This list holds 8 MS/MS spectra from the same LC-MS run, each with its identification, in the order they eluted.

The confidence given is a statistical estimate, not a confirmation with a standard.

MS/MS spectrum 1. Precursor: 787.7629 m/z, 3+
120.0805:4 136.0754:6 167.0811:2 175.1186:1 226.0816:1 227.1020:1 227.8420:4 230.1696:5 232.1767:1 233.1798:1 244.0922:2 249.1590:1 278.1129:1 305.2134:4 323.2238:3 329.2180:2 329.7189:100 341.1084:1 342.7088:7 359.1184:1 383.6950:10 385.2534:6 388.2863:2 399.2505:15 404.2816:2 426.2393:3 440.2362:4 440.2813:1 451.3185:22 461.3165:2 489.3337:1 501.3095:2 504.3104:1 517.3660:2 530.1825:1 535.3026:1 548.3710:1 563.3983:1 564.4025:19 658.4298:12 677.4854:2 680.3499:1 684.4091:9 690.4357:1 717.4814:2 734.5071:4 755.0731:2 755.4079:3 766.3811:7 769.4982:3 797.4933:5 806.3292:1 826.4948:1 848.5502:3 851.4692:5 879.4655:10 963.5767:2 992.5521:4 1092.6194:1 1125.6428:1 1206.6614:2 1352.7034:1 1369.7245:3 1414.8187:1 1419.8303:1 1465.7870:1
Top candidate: [TMTpro]-RGPC[Trioxidation]IIYNEDNGIIK[TMTpro] (0.90)
Ion assignments: 451.3185 = y1 | 564.4025 = y2 | 677.4854 = y3 | 734.5071 = y4 | 848.5502 = y5 | 963.5767 = y6 | 1092.6194 = y7 | 1206.6614 = y8 | 1369.7245 = y9 | 461.3165 = b1 | 766.3811 = b4 | 383.6950 = b4++ | 879.4655 = b5 | 440.2362 = b5++ | 992.5521 = b6 | 717.4814 = y4-NH3 | 1352.7034 = y9-NH3 | 1465.7870 = y10-NH3 | 501.3095 = b2-NH3 | 851.4692 = a5 | 341.1084 = int NED-H2O | 359.1184 = int NED | 136.0754 = Imm-Y | 305.2134 = intact tag

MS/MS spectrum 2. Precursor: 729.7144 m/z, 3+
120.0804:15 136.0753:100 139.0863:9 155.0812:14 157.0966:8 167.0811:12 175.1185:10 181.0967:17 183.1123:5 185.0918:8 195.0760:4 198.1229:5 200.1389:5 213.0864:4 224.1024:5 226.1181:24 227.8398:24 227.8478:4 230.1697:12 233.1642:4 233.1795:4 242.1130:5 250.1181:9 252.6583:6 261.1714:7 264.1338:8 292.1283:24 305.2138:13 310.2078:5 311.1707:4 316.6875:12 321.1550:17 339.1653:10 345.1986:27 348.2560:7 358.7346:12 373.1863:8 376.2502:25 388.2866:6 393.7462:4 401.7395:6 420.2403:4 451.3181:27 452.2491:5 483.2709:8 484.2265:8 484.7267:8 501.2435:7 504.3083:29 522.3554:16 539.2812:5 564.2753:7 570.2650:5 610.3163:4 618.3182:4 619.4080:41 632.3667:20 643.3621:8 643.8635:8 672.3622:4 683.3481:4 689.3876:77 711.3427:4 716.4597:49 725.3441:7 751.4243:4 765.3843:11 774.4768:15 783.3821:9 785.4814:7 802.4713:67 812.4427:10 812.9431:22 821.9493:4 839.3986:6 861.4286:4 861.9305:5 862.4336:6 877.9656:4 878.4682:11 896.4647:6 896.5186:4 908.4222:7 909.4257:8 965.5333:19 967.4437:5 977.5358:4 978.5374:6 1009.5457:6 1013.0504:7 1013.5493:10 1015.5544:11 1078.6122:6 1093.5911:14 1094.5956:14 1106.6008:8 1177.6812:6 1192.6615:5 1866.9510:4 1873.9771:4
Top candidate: [TMTpro]-M[Oxidation]SADNQLQVIFITNDR picked at isotope +2 (0.90)
Ion assignments: 175.1185 = y1 | 618.3182 = y5 | 765.3843 = y6 | 878.4682 = y7 | 977.5358 = y8 | 452.2491 = b1 | 539.2812 = b2 | 610.3163 = b3 | 725.3441 = b4 | 967.4437 = b6 | 120.0804 = Imm-F | 305.2138 = intact tag | 978.5374 = y8 isotope

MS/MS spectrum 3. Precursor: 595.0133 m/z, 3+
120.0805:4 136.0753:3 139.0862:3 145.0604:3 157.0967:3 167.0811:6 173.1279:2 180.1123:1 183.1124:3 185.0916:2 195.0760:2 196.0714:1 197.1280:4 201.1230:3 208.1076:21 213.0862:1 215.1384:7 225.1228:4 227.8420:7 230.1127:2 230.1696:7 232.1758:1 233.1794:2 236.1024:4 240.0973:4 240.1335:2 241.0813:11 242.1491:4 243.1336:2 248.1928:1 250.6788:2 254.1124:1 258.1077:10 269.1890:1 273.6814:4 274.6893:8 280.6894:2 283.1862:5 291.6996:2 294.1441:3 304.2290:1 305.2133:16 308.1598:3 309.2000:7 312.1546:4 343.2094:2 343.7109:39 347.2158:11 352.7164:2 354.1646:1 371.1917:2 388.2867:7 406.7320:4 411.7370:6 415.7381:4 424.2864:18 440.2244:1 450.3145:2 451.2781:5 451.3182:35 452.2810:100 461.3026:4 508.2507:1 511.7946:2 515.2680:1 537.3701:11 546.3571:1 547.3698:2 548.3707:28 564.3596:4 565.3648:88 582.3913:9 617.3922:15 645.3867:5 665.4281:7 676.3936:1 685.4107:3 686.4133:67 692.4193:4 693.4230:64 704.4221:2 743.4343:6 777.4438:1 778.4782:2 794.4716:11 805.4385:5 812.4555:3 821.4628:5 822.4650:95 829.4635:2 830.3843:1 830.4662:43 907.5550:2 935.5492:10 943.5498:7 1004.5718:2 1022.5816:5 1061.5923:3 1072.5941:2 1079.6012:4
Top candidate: [TMTpro]-FIQELSGSS[Dehydrated]PK[TMTpro] (0.90)
Ion assignments: 451.3182 = y1 | 548.3707 = y2 | 274.6893 = y2++ | 617.3922 = y3 | 309.2000 = y3++ | 704.4221 = y4 | 352.7164 = y4++ | 452.2810 = b1 | 565.3648 = b2 | 693.4230 = b3 | 822.4650 = b4 | 935.5492 = b5 | 1022.5816 = b6 | 1079.6012 = b7 | 686.4133 = y4-H2O | 343.7109 = y4-H2O++ | 743.4343 = y5-H2O | 830.4662 = y6-H2O | 415.7381 = y6-H2O++ | 943.5498 = y7-H2O | 1072.5941 = y8-H2O | 676.3936 = b3-NH3 | 805.4385 = b4-NH3 | 1004.5718 = b6-H2O | 1061.5923 = b7-H2O | 424.2864 = a1 | 537.3701 = a2 | 665.4281 = a3 | 794.4716 = a4 | 907.5550 = a5 | 139.0862 = int S[Dehydrated]P-CO | 145.0604 = int SG | 167.0811 = int S[Dehydrated]P | 173.1279 = int LS-CO | 183.1124 = int LS-H2O | 201.1230 = int LS | 215.1384 = int EL-CO | 225.1228 = int EL-H2O | 230.1127 = int QE-CO | 236.1024 = int SS[Dehydrated]P-H2O | 240.0973 = int QE-H2O | 242.1491 = int IQ | 243.1336 = int EL | 254.1124 = int SS[Dehydrated]P | 258.1077 = int QE | 371.1917 = int IQE | 120.0805 = Imm-F | 305.2133 = intact tag

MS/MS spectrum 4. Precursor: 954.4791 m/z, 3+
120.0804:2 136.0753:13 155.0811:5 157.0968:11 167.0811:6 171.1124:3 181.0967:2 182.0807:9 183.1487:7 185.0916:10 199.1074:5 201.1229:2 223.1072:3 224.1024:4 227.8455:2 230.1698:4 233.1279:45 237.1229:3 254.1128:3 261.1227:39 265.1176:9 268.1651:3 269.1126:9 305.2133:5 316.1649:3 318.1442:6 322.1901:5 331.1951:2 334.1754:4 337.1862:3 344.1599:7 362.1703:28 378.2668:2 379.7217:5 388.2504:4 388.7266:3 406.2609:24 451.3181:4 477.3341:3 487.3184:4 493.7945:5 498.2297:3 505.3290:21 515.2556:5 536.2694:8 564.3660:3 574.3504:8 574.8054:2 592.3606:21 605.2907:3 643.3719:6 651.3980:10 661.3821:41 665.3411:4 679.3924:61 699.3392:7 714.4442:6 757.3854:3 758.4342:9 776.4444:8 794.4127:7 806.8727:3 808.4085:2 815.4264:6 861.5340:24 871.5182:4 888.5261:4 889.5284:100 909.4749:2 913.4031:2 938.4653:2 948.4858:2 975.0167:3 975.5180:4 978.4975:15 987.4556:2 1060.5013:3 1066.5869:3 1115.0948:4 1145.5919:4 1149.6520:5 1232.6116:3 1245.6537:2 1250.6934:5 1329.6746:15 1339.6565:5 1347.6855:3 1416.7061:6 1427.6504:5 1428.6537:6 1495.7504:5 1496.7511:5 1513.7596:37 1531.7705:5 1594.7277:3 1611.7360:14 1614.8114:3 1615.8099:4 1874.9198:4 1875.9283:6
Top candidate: [TMTpro]-TVSSPIPYTPSPSSSRPIS[Phospho]PGLSY (0.98)
Ion assignments: 182.0807 = y1 | 269.1126 = y2 | 536.2694 = y5 | 913.4031 = y8 | 1427.6504 = y13 | 1611.7360 = y15 | 406.2609 = b1 | 505.3290 = b2 | 592.3606 = b3 | 679.3924 = b4 | 776.4444 = b5 | 889.5284 = b6 | 1149.6520 = b8 | 1250.6934 = b9 | 975.0167 = b16++ | 605.2907 = y6-H3PO4 | 815.4264 = y8-H3PO4 | 1145.5919 = y11-H3PO4 | 1329.6746 = y13-H3PO4 | 665.3411 = y13-H3PO4++ | 1416.7061 = y14-H3PO4 | 1513.7596 = y15-H3PO4 | 757.3854 = y15-H3PO4++ | 1614.8114 = y16-H3PO4 | 1874.9198 = y18-H3PO4 | 487.3184 = b2-H2O | 574.3504 = b3-H2O | 661.3821 = b4-H2O | 758.4342 = b5-H2O | 871.5182 = b6-H2O | 378.2668 = a1 | 477.3341 = a2 | 564.3660 = a3 | 651.3980 = a4 | 861.5340 = a6 | 155.0811 = int PG | 157.0968 = int SP-CO | 167.0811 = int SP-H2O | 171.1124 = int GL | 181.0967 = int TP-H2O | 185.0916 = int SP | 199.1074 = int TP | 201.1229 = int LS | 233.1279 = int PY-CO | 237.1229 = int YT-CO | 261.1227 = int PY | 265.1176 = int YT | 268.1651 = int PGL | 344.1599 = int PYT-H2O | 362.1703 = int PYT | 515.2556 = int PSSSR | 136.0753 = Imm-Y | 305.2133 = intact tag | 975.5180 = b16++ isotope | 1428.6537 = y13 isotope | 1615.8099 = y16-H3PO4 isotope | 1875.9283 = y18-H3PO4 isotope

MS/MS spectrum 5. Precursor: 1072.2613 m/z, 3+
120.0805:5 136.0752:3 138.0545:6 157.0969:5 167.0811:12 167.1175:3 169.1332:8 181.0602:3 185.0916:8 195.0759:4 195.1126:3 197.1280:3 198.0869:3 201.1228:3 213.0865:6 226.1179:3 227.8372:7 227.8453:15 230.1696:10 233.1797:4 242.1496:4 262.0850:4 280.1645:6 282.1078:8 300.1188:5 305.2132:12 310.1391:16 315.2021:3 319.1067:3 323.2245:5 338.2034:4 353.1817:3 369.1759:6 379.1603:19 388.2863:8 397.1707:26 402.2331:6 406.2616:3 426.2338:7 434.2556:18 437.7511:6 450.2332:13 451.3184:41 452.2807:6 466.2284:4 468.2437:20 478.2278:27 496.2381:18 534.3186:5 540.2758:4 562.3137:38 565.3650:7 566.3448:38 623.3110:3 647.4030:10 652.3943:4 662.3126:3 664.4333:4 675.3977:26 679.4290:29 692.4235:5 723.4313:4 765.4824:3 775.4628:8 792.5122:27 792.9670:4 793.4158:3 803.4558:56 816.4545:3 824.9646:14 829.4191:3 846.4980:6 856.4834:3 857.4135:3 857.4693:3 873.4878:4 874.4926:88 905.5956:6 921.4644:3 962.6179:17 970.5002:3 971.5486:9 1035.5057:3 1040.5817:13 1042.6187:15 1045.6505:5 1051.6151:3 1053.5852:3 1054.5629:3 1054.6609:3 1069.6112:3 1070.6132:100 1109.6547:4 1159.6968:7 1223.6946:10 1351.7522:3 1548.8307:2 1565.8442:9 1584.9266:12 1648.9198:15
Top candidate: [TMTpro]-EQLQAPVPPDSVPSLQNM[Oxidation]GLLLDK[TMTpro] picked at isotope +1 (0.99)
Ion assignments: 451.3184 = y1 | 566.3448 = y2 | 679.4290 = y3 | 792.5122 = y4 | 905.5956 = y5 | 962.6179 = y6 | 1109.6547 = y7 | 1223.6946 = y8 | 1351.7522 = y9 | 1648.9198 = y12 | 824.9646 = y12++ | 434.2556 = b1 | 562.3137 = b2 | 675.3977 = b3 | 803.4558 = b4 | 874.4926 = b5 | 971.5486 = b6 | 1070.6132 = b7 | 1565.8442 = b12 | 1045.6505 = y7-CH4SO | 1159.6968 = y8-CH4SO | 1584.9266 = y12-CH4SO | 792.9670 = y12-CH4SO++ | 816.4545 = y12-NH3++ | 856.4834 = b5-H2O | 857.4693 = b5-NH3 | 1053.5852 = b7-NH3 | 1548.8307 = b12-NH3 | 406.2616 = a1 | 534.3186 = a2 | 647.4030 = a3 | 775.4628 = a4 | 846.4980 = a5 | 1042.6187 = a7 | 157.0969 = int PS-CO | 167.0811 = int PS-H2O | 167.1175 = int PP-CO | 169.1332 = int PV-CO | 185.0916 = int PS | 195.1126 = int PP | 197.1280 = int PV | 201.1228 = int SL | 213.0865 = int PD | 242.1496 = int QL | 262.0850 = int NM[Oxidation] | 282.1078 = int PDS-H2O | 300.1188 = int PDS | 310.1391 = int PPD | 319.1067 = int NM[Oxidation]G | 397.1707 = int PPDS | 426.2338 = int PSLQ | 496.2381 = int PPDSV | 540.2758 = int PSLQN | 305.2132 = intact tag

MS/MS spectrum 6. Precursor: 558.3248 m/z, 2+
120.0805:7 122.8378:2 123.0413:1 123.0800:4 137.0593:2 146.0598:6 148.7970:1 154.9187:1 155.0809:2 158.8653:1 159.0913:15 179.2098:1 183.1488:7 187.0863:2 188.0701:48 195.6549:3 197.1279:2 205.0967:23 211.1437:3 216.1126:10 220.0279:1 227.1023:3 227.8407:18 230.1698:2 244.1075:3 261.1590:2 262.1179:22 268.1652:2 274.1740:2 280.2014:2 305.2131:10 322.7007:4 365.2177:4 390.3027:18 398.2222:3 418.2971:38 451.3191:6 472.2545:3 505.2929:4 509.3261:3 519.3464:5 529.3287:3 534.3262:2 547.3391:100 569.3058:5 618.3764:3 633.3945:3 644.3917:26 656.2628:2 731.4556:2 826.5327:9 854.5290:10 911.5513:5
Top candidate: [TMTpro]-IEPPLGW (0.95)
Ion assignments: 205.0967 = y1 | 262.1179 = y2 | 472.2545 = y4 | 569.3058 = y5 | 418.2971 = b1 | 547.3391 = b2 | 644.3917 = b3 | 854.5290 = b5 | 911.5513 = b6 | 187.0863 = y1-H2O | 244.1075 = y2-H2O | 529.3287 = b2-H2O | 390.3027 = a1 | 519.3464 = a2 | 826.5327 = a5 | 183.1488 = int PL-CO | 211.1437 = int PL | 227.1023 = int EP | 268.1652 = int PLG | 365.2177 = int PPLG | 159.0913 = Imm-W | 305.2131 = intact tag

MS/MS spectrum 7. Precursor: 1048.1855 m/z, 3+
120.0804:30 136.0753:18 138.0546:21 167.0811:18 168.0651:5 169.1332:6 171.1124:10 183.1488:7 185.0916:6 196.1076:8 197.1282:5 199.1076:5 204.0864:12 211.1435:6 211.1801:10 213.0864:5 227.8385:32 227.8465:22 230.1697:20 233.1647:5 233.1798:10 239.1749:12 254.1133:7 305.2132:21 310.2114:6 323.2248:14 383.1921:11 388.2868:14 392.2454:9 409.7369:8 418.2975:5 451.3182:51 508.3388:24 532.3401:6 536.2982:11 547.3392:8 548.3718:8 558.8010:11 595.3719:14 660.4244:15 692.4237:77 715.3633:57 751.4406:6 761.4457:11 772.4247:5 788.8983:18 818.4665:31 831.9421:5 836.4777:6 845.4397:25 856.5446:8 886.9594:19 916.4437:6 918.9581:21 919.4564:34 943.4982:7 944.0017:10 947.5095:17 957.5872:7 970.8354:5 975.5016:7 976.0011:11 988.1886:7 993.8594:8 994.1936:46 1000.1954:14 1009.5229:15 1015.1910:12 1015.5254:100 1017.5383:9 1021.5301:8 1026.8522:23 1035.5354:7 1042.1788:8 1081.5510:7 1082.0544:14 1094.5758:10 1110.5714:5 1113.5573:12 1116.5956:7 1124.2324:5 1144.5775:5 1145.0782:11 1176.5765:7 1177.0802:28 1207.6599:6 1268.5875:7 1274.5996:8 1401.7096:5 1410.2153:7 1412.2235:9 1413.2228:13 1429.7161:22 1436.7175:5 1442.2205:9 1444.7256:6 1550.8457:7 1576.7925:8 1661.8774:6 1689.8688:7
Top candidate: [TMTpro]-SGSPRPTEPTDFLM[Oxidation]LFEGS[Phospho]PSGK[TMTpro] picked at isotope +1 (0.99)
Ion assignments: 451.3182 = y1 | 508.3388 = y2 | 595.3719 = y3 | 692.4237 = y4 | 916.4437 = y6 | 392.2454 = b1 | 536.2982 = b3 | 1116.5956 = b8 | 558.8010 = b8++ | 1429.7161 = b11 | 715.3633 = b11++ | 1576.7925 = b12 | 788.8983 = b12++ | 1689.8688 = b13 | 845.4397 = b13++ | 918.9581 = b14++ | 975.5016 = b15++ | 1113.5573 = b17++ | 761.4457 = y5-H3PO4 | 818.4665 = y6-H3PO4 | 409.7369 = y6-H3PO4++ | 947.5095 = y7-H3PO4 | 1094.5758 = y8-H3PO4 | 1207.6599 = y9-H3PO4 | 772.4247 = b5-NH3 | 1176.5765 = b19-H3PO4++ | 1661.8774 = a13 | 1015.1910 = precursor-H3PO4+++ | 1042.1788 = precursor-NH3+++ | 120.0804 = Imm-F | 305.2132 = intact tag | 919.4564 = b14++ isotope | 976.0011 = b15++ isotope | 1015.5254 = precursor-H3PO4+++ isotope | 1177.0802 = b19-H3PO4++ isotope

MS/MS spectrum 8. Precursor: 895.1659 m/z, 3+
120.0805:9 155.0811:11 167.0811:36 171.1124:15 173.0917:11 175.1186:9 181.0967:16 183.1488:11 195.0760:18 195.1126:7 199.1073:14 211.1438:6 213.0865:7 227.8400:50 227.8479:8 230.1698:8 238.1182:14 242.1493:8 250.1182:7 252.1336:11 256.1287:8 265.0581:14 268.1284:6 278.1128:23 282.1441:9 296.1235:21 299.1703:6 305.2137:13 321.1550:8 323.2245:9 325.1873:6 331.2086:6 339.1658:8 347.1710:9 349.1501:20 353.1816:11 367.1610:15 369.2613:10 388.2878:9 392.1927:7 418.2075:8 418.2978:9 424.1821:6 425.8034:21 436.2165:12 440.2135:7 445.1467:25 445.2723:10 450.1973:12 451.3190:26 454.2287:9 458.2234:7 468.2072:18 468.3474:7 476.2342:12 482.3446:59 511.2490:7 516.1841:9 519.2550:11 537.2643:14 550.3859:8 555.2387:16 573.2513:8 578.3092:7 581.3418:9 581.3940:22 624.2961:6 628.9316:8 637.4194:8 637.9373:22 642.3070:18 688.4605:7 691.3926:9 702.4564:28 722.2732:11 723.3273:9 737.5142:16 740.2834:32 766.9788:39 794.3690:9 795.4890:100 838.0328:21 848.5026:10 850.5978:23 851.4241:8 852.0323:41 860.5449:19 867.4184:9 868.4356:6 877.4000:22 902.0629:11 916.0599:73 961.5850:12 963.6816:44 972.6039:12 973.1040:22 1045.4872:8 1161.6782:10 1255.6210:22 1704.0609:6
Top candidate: [TMTpro]-K[TMTpro]IIPTLEEGLQLPS[Phospho]PTATS (0.98)
Ion assignments: 476.2342 = y5 | 740.2834 = y7 | 737.5142 = b1 | 369.2613 = b1++ | 850.5978 = b2 | 425.8034 = b2++ | 963.6816 = b3 | 482.3446 = b3++ | 581.3940 = b5++ | 637.9373 = b6++ | 702.4564 = b7++ | 766.9788 = b8++ | 795.4890 = b9++ | 852.0323 = b10++ | 916.0599 = b11++ | 972.6039 = b12++ | 458.2234 = y5-H2O | 642.3070 = y7-H3PO4 | 722.2732 = y7-H2O | 628.9316 = b6-H2O++ | 299.1703 = int GLQ | 305.2137 = intact tag | 973.1040 = b12++ isotope

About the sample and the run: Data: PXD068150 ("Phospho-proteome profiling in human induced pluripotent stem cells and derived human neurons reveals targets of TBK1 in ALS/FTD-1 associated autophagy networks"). The sample under study is from Homo sapiens. Experimental condition: method: TMTpro 18-plex, Orbitrap HCD MS2. The peptides result from digestion with trypsin. Fragmentation was done with HCD.